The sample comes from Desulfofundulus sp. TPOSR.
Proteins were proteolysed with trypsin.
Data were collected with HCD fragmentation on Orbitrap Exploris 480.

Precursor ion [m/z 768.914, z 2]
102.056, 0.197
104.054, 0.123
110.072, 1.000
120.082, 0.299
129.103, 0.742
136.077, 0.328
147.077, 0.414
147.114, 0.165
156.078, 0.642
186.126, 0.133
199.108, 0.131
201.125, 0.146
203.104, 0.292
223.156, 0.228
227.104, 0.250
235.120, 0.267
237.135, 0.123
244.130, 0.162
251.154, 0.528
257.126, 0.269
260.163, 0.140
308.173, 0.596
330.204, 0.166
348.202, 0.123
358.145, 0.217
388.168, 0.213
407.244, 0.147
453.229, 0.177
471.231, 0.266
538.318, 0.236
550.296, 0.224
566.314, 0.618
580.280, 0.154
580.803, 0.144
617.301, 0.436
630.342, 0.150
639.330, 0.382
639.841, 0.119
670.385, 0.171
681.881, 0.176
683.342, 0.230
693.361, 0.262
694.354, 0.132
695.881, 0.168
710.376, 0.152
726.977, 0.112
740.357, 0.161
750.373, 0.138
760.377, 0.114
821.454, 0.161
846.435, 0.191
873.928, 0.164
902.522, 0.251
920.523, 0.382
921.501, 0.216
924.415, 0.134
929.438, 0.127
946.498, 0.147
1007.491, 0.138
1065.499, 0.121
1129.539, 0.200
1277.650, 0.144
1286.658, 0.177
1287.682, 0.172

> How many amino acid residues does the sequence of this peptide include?
Peptide length = 13 residues.

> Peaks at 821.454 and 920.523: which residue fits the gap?
That is a gap of 99.069, so it matches valine (V) (residue mass 99.068).

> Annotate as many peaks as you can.
102.056 is imm E, 104.054 is imm M, 110.072 is imm H, 147.077 is y1, 223.156 is a2, 251.154 is b2, 260.163 is y2, 358.145 is int(PEM), 471.231 is int(PEMI), 580.280 is b5, 617.301 is y5, 630.342 is b11-H2O++, 639.330 is b11++, 693.361 is b6, 695.881 is b12++, 821.454 is b7, 902.522 is b8-H2O, 920.523 is b8, 1277.650 is b11, 1286.658 is y11

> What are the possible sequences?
{"HLEEALKVPEMIQ": "99%"}

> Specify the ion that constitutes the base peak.
The annotation at m/z 110.072 is imm H, which stands for the immonium ion of histidine.

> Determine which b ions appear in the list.
b2, b5, b6, b7, b8, b11 and b12.

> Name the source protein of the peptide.
Tetratricopeptide repeat-containing protein (SAMN02745219_01555, A0A1M6FUH9, Desulfofundulus thermosubterraneus), residues 192 to 204.

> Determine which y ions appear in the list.
y1, y2, y5 and y11.